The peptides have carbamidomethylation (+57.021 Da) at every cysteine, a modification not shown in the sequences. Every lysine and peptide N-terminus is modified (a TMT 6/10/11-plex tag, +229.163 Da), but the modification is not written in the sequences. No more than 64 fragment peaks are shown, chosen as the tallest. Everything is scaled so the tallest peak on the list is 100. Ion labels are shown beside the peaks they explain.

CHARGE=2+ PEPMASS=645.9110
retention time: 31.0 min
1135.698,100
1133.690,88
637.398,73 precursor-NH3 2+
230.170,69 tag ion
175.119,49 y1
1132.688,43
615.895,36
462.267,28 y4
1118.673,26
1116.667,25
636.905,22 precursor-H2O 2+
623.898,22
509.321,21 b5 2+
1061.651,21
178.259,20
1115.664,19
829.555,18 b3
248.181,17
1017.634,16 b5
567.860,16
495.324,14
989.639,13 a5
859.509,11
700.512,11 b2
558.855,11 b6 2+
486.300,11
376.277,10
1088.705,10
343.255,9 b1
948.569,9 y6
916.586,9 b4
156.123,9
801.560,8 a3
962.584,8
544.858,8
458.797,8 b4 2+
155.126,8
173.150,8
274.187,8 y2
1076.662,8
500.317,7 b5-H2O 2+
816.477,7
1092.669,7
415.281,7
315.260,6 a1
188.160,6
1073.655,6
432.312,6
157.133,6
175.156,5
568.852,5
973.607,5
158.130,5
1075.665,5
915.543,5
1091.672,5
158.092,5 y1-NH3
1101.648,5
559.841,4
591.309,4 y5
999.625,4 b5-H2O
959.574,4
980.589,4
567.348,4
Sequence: LKESTVR (98%)
Modifications: only the fixed ones | Monoisotopic mass: 1289.8073 Da | Precursor error: +0.1 ppm | Order taken from the database: none

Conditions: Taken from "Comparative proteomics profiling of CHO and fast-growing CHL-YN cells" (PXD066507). Taxonomy: Cricetulus griseus. The enzyme used for digestion was trypsin. MS instrument: Orbitrap Fusion Lumos | fragmentation: HCD.